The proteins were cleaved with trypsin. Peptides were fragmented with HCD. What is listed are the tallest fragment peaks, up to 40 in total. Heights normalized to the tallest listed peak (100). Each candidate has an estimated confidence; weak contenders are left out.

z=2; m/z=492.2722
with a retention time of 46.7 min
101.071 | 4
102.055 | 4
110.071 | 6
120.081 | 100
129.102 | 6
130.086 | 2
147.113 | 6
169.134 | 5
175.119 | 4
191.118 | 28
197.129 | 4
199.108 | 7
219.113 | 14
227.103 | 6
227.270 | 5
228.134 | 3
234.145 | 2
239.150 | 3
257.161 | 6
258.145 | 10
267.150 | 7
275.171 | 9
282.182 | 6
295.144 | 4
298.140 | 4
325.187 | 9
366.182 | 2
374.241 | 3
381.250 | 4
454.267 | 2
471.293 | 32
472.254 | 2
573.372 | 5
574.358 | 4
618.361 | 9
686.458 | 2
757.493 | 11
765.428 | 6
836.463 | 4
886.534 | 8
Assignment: FAFFPVQK, 0.99
Elemental formula: C51H70N10O10 | Calculated mass: 982.5276 Da | Precursor mass error: +2.2 ppm | Explained intensity: 77% | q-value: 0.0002 | Termini: one end was not made by the enzyme | Residues the ladder does not order: none
Explained peaks:
101.071 | 4 imm(Q)
102.055 | 4 none
110.071 | 6 none
120.081 | 100 imm(F)
129.102 | 6 y1-H2O
130.086 | 2 y1-NH3
147.113 | 6 y1
169.134 | 5 int PV-CO
175.119 | 4 none
191.118 | 28 a2
197.129 | 4 int PV
199.108 | 7 none
219.113 | 14 b2
227.103 | 6 none
227.270 | 5 none
228.134 | 3 int VQ
234.145 | 2 none
239.150 | 3 none
257.161 | 6 y2-H2O
258.145 | 10 y2-NH3
267.150 | 7 int FF-CO
275.171 | 9 y2
282.182 | 6 none
295.144 | 4 int FF
298.140 | 4 none
325.187 | 9 int PVQ
366.182 | 2 b3
374.241 | 3 y3
381.250 | 4 none
454.267 | 2 y4-NH3
471.293 | 32 y4
472.254 | 2 int FPVQ
573.372 | 5 none
574.358 | 4 none
618.361 | 9 y5
686.458 | 2 none
757.493 | 11 none
765.428 | 6 y6
836.463 | 4 y7
886.534 | 8 none